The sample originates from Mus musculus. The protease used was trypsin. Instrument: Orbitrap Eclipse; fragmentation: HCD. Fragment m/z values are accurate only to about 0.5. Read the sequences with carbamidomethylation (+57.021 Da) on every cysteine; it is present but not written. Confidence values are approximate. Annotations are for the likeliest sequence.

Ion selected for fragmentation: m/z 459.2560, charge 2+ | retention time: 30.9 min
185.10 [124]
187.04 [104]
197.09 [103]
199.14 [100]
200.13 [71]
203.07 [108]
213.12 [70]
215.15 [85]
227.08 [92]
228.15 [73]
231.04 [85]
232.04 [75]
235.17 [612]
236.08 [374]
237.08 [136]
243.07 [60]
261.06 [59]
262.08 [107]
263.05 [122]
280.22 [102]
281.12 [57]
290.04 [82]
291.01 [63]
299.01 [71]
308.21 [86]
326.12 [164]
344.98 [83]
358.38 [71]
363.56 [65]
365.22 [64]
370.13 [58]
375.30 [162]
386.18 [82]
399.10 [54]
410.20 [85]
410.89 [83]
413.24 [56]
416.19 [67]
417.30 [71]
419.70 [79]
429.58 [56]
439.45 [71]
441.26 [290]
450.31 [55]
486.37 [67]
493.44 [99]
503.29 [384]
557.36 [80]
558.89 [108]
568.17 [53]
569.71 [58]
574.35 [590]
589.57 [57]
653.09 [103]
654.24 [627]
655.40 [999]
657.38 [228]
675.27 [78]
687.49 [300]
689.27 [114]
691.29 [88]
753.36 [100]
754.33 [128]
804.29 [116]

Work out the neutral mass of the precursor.
916.497 Da, obtained as 2 × (m/z − 1.00728).

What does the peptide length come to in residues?
A total of 8 residues.

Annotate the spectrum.
y2 +SR 262.08 | y3 +L 375.30 | y4 +Q 503.29 | y5 +A 574.35 | y6 +L 687.49 | b2 +ET 231.04 | y4-NH3 486.37 | y5-NH3 557.36 | b2-H2O 213.12 | b3-H2O 326.12 | a2 203.07 | precursor-H2O^2+ 450.31

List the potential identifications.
{"ETLAQLSR": "99%"}

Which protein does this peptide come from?
Protein ECT2 (Ect2, Q07139), residues 385 to 392.